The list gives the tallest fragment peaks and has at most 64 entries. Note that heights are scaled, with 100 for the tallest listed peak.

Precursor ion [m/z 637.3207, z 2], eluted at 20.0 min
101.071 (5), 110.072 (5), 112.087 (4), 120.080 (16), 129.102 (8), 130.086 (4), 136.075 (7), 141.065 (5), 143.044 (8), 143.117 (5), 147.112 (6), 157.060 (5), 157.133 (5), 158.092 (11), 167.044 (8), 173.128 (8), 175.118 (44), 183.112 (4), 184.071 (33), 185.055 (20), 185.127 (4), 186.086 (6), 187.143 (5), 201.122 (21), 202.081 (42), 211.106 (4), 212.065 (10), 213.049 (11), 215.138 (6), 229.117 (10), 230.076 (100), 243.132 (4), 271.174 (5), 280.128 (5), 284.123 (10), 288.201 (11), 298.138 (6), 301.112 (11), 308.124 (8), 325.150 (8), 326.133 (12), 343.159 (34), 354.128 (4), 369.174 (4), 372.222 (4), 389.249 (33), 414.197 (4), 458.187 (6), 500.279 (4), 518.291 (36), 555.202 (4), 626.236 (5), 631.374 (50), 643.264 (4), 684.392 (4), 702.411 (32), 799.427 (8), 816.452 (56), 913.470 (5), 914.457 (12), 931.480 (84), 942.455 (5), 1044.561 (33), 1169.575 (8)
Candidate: NDLDNALETLR - very strong, 99%
PTMs: none; Molecular formula: C52H88N16O21; Calculated monoisotopic mass: 1272.6310 Da; Intensity explained: 78%; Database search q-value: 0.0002; Observed mass: 1272.627 Da; Residues whose order the peaks leave open: N1-D2
Ion assignments:
101.071 5 n/a
110.072 5 n/a
112.087 4 imm R-NH3
120.080 16 n/a
129.102 8 n/a
130.086 4 n/a
136.075 7 n/a
141.065 5 n/a
143.044 8 n/a
143.117 5 n/a
147.112 6 n/a
157.060 5 n/a
157.133 5 int(AL-CO)
158.092 11 y1-NH3
167.044 8 n/a
173.128 8 n/a
175.118 44 y1
183.112 4 n/a
184.071 33 n/a
185.055 20 n/a
185.127 4 int(AL)
186.086 6 int(NA)
187.143 5 int(TL-CO)
201.122 21 int(DL-CO)
202.081 42 a2
211.106 4 n/a
212.065 10 b2-H2O
213.049 11 b2-NH3
215.138 6 int(TL)
229.117 10 int(DL)
230.076 100 b2
243.132 4 int(LE)
271.174 5 y2-NH3
280.128 5 n/a
284.123 10 n/a
288.201 11 y2
298.138 6 n/a
301.112 11 int(DNA)
308.124 8 n/a
325.150 8 b3-H2O
326.133 12 b3-NH3
343.159 34 b3
354.128 4 n/a
369.174 4 n/a
372.222 4 y3-NH3
389.249 33 y3
414.197 4 int(LDNA)
458.187 6 b4
500.279 4 y4-H2O
518.291 36 y4
555.202 4 b5-NH3
626.236 5 b6-NH3
631.374 50 y5
643.264 4 b6
684.392 4 n/a
702.411 32 y6
799.427 8 y7-NH3
816.452 56 y7
913.470 5 y8-H2O
914.457 12 y8-NH3
931.480 84 y8
942.455 5 n/a
1044.561 33 y9
1169.575 8 n/a

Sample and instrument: Proteolytic enzyme: trypsin. The instrument in this experiment was Q Exactive HF; ions were fragmented by HCD.